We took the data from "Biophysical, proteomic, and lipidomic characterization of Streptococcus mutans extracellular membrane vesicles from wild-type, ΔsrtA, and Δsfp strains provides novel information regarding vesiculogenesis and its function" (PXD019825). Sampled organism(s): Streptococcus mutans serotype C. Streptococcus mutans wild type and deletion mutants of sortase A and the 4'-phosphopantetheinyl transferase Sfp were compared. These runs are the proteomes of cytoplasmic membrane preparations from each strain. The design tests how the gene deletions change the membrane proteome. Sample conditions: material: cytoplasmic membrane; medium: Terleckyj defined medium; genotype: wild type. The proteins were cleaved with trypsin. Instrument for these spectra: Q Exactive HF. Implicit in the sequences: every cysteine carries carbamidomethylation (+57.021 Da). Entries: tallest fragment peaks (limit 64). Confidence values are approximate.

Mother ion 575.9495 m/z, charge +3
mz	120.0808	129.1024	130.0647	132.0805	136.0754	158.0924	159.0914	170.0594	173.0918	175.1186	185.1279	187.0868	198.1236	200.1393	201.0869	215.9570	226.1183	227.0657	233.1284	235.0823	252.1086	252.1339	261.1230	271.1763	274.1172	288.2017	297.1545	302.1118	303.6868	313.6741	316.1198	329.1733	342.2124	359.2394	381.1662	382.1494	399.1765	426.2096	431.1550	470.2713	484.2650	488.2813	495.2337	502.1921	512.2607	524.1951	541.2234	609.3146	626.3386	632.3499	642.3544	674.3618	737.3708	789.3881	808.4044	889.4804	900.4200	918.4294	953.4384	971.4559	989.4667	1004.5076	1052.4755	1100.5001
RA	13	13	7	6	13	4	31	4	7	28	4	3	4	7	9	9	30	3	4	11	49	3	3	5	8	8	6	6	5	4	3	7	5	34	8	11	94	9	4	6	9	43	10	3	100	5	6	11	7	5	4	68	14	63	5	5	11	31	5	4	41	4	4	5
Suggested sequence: NHFIPQAEDWEALR
Match probability: 99%
Modified residues: none; Calculated monoisotopic mass: 1724.8271 Da; Bonds covered: 12 of 13; Order not fixed by the main ion series: N1-H2
Annotated peaks: {"y1+": 175.1186, "y2+": 288.2017, "y3+": 359.2394, "y4+": 488.2813, "y5+": 674.3618, "y6+": 789.3881, "y7+": 918.4294, "y8+": 989.4667, "y8++": 495.2337, "b2+": 252.1086, "b3+": 399.1765, "b4+": 512.2607, "b5+": 609.3146, "b6+": 737.3708, "b7+": 808.4044, "b9+": 1052.4755, "y1-NH3+": 158.0924, "y2-NH3+": 271.1763, "y3-NH3+": 342.2124, "y4-H2O+": 470.2713, "y5-NH3++": 329.1733, "y7-H2O+": 900.4200, "y8-H2O+": 971.4559, "y9-NH3+": 1100.5001, "b2-NH3+": 235.0823, "b3-H2O+": 381.1662, "b3-NH3+": 382.1494, "a4+": 484.2650, "internal AE-CO": 173.0918, "internal AL": 185.1279, "internal PQ-CO": 198.1236, "internal AE": 201.0869, "internal PQ": 226.1183, "internal DW-CO": 274.1172, "internal PQA": 297.1545, "internal DW": 302.1118, "internal EDW": 431.1550, "internal AEDW": 502.1921, "internal PQAED": 541.2234, "immonium F": 120.0808, "immonium W": 159.0914}